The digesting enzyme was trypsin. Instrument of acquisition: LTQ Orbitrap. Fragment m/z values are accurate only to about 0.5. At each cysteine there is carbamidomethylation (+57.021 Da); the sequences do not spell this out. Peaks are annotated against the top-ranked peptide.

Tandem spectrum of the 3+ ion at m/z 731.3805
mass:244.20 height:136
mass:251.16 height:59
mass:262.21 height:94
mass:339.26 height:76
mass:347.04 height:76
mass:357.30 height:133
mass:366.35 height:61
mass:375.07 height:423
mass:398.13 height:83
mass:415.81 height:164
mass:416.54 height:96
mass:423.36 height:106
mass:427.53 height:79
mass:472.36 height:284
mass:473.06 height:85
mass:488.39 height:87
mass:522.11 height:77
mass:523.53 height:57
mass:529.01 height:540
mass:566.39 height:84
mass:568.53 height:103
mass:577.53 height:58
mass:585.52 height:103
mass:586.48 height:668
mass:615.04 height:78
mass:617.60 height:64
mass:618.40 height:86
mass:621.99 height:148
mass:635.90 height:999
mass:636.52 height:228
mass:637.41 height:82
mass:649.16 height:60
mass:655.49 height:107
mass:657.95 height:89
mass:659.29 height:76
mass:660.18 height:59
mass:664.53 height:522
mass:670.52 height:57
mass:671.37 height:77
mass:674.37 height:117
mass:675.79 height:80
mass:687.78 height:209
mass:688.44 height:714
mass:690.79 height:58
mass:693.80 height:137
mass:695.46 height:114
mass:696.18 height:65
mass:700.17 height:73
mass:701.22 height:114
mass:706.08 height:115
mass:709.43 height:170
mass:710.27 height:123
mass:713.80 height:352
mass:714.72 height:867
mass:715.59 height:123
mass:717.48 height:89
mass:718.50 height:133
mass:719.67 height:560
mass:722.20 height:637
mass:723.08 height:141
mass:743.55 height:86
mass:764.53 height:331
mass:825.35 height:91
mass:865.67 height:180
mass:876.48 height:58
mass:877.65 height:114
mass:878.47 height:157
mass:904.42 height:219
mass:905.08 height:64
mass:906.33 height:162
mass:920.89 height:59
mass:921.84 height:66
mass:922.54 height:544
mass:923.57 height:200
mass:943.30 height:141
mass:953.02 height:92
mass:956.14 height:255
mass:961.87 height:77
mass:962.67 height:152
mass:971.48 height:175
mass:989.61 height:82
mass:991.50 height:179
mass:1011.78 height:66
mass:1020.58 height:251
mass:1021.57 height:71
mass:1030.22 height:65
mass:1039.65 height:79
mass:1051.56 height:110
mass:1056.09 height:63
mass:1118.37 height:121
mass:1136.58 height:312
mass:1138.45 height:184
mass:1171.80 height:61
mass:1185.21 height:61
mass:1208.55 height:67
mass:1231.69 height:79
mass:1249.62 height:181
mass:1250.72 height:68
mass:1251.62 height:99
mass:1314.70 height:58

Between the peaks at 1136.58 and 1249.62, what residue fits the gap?
The difference is 113.04, which corresponds to leucine or isoleucine (L/I), residue mass 113.08.

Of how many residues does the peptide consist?
19 residues.

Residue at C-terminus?
K, lysine.

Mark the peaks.
764.53 = y6+ | 865.67 = y7+ +T | 922.54 = y8+ +G | 1136.58 = y10+ +DV | 1249.62 = y11+ +I | 971.48 = y17++ | 251.16 = b2+ +LH | 415.81 = b7++ | 472.36 = b8++ +L | 529.01 = b9++ +I | 1171.80 = b10+ +D | 586.48 = b10++ | 635.90 = b11++ +V | 664.53 = b12++ +G | 714.72 = b13++ +T | 743.55 = b14++ +G | 825.35 = b15++ +Y | 956.14 = b17++ +YV | 1020.58 = b18++ +E | 904.42 = y8-H2O+ | 1231.69 = y11-H2O+ | 905.08 = y16-H2O++ | 655.49 = b12-H2O++ | 706.08 = b13-H2O++ | 566.39 = a5+ | 923.57 = y8+ M+1 | 1250.72 = y11+ M+1

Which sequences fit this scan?
LHDVEHVLIDVGTGYYVEK[Label:13C(6)]
Est. probability: 99%
Could also be: nothing close